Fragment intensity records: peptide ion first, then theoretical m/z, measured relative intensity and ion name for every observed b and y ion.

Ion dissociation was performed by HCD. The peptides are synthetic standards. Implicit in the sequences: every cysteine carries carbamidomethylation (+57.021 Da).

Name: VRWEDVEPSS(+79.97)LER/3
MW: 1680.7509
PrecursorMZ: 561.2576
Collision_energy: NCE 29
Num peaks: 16
175.119 10 y1
256.177 4 b2
286.153 1 b4^2
304.162 5 y2
343.666 8 b5^2
384.668 100 y6^2
393.201 5 b6^2
417.246 4 y3
457.722 2 b7^2
571.299 10 b4
584.244 5 y4
686.326 100 b5
768.329 65 y6
785.394 72 b6
897.371 3 y7
914.437 66 b7

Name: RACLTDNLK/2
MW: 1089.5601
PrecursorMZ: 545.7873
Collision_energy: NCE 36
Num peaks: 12
147.113 38 y1
260.197 15 y2
301.658 4 b5^2
374.240 11 y3
388.176 7 b3
472.735 1 b8^2
489.267 2 y4
501.260 18 b4
602.308 15 b5
717.335 100 b6
831.378 97 b7
944.462 16 b8

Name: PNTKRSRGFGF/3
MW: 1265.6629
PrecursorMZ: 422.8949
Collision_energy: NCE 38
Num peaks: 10
166.086 23 y1
212.103 7 b2
223.108 16 y2
413.720 3 y7^2
477.767 8 y8^2
528.291 28 y9^2
551.299 2 b10^2
583.299 3 y5
585.312 100 y10^2
670.331 12 y6

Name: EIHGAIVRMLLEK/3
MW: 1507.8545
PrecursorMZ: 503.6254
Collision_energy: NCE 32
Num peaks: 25
147.113 52 y1
243.134 5 b2
276.155 13 y2
380.193 17 b3
389.239 6 y3
437.214 1 b4
444.770 1 y7^2
501.312 5 y8^2
502.324 3 y4
504.276 16 b9^2
508.251 3 b5
536.831 9 y9^2
560.818 49 b10^2
565.342 100 y10^2
617.360 9 b11^2
621.336 3 b6
633.364 4 y5
633.871 78 y11^2
681.882 6 b12^2
789.465 3 y6
888.534 5 y7
1001.618 8 y8
1072.655 5 y9
1120.630 6 b10
1129.676 10 y10

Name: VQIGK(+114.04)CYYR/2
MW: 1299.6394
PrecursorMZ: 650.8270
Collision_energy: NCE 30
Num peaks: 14
175.119 10 y1
228.134 68 b2
338.182 7 y2
341.218 4 b3
452.211 4 y5^2
480.721 6 y6^2
501.246 6 y3
537.263 18 y7^2
601.293 2 y8^2
661.276 21 y4
903.414 12 y5
960.436 89 y6
1073.520 100 y7
1201.578 4 y8

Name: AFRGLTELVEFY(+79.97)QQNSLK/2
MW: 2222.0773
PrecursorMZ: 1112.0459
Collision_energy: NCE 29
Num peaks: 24
147.113 10 y1
260.197 16 y2
347.229 28 y3
375.214 19 b3
461.272 24 y4
545.319 8 b5
589.330 18 y5
646.367 17 b6
717.389 13 y6
775.410 33 b7
881.914 12 b14^2
888.494 28 b8
960.419 19 y7
982.451 24 b16^2
987.562 100 b9
1002.993 18 y16^2
1038.993 10 b17^2
1107.487 36 y8
1116.605 49 b10
1236.530 18 y9
1263.673 39 b11
1335.598 11 y10
1448.682 16 y11
1506.703 17 b12

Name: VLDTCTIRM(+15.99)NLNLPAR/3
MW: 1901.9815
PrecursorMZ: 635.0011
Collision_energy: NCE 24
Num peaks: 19
175.119 1 y1
213.160 21 b2
328.187 7 b3
343.209 5 y3
429.234 2 b4
456.293 3 y4
550.803 5 y9^2
570.336 12 y5
607.345 3 y10^2
610.792 4 b10^2
657.869 7 y11^2
667.334 3 b11^2
683.420 2 y6
724.355 2 b12^2
737.885 11 y12^2
780.897 1 b13^2
788.408 20 y13^2
845.922 100 y14^2
902.464 17 y15^2

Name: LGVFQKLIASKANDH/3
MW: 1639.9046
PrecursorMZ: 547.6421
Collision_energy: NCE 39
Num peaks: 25
156.077 100 y1
171.113 35 b2
270.181 20 b3
271.104 27 y2
292.643 5 y5^2
336.159 9 y6^2
371.678 8 y7^2
385.147 29 y3
417.250 4 b4
428.220 5 y8^2
456.184 62 y4
484.762 4 y9^2
545.308 7 b5
548.809 16 y10^2
584.279 18 y5
612.838 2 y11^2
671.311 35 y6
673.403 21 b6
686.373 7 y12^2
742.348 51 y7
764.418 3 y14^2
786.487 18 b7
855.432 31 y8
968.516 22 y9
1096.611 10 y10